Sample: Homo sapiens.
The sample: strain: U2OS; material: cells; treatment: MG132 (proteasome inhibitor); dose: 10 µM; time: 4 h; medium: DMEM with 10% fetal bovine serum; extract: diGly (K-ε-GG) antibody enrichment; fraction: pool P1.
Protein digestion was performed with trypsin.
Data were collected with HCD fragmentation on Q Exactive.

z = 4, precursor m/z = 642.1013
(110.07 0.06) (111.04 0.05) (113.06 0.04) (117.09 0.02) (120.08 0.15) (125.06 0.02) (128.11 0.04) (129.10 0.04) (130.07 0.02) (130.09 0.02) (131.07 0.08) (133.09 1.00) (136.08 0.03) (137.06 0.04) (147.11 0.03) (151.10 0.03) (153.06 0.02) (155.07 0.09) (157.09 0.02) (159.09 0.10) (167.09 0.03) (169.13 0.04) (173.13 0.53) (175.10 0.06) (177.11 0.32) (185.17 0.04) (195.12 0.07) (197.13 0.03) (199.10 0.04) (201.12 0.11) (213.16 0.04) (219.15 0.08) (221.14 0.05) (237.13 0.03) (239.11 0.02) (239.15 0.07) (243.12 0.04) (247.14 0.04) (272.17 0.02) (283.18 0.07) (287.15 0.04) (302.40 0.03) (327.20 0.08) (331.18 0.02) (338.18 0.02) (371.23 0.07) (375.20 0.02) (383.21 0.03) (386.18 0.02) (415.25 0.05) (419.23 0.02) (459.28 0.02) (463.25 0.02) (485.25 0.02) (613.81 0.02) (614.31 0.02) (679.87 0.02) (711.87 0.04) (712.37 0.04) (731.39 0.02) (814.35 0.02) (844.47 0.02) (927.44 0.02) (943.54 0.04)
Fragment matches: 147.11 = y1+ +K | 814.35 = y5+ | 927.44 = y6+ +I | 613.81 = y8++ +WI | 711.87 = y10++ +PV | 201.12 = b2+ +SI | 129.10 = y1-H2O+ | 130.09 = y1-NH3+ | 679.87 = y10-CH4SO++ | 173.13 = a2+ | 338.18 = internal THV | 383.21 = internal PVW | 386.18 = internal FTH | 485.25 = internal VFTH | 110.07 = imm(H) | 120.08 = imm(F) | 136.08 = imm(Y) | 159.09 = imm(W) | 614.31 = y8++ iso1 | 712.37 = y10++ iso1
First choice: SIFVFTHVLVPVWIIH(cam)YYM(ox)K
Posterior probability: 0.40
Precursor neutral mass: 2564.376 Da